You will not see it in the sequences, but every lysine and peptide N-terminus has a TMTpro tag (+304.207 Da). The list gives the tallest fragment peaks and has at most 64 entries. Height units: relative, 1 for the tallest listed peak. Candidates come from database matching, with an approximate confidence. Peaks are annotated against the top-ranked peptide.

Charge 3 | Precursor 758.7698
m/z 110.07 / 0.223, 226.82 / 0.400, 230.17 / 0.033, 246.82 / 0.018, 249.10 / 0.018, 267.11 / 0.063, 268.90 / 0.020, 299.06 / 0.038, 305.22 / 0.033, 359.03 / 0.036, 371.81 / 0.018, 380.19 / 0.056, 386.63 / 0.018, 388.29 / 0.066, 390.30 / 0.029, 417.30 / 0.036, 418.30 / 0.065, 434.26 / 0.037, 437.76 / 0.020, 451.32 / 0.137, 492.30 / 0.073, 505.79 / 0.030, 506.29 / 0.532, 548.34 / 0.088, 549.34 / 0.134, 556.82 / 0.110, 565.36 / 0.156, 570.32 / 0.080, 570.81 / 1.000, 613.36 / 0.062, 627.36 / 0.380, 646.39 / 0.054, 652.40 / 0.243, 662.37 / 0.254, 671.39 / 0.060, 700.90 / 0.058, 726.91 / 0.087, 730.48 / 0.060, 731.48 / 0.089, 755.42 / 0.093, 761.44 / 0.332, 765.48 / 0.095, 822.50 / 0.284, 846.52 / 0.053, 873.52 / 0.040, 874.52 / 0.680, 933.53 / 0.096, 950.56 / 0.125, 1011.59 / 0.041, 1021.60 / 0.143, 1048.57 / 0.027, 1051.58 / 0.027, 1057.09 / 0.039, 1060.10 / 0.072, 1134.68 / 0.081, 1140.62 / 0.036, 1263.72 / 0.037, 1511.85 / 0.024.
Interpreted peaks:
110.07,H immonium
249.10,internal-HE-H2O
267.11,internal-HE
305.22,cleaved tag
380.19,internal-LHE
434.26,b(1)
451.32,y(1)
506.29,b(6)²⁺
548.34,y(2)-NH3
565.36,y(2)
570.81,b(7)²⁺
627.36,b(8)²⁺
652.40,y(3)
662.37,b(3)
700.90,y(10)²⁺
726.91,b(10)²⁺
755.42,b(11)²⁺
761.44,b(4)
765.48,y(4)
822.50,y(5)
846.52,a(5)
874.52,b(5)
933.53,y(6)-NH3
950.56,y(6)
1011.59,b(6)
1021.60,y(7)
1134.68,y(8)
1140.62,b(7)
1263.72,y(9)
Matches:
1. ELDVLHELAQGLSNK, 99%
Modified residues: only the fixed ones
Elemental formula: C88[13C]14H170N22[15N]4O31
Theoretical neutral mass: 2273.2876 Da
Precursor error: -0.0 ppm
Bonds covered: 13 of 14
Observed mass: 2273.288 Da

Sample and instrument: Protease for the digest: trypsin. Spectrometer: Orbitrap Fusion Lumos.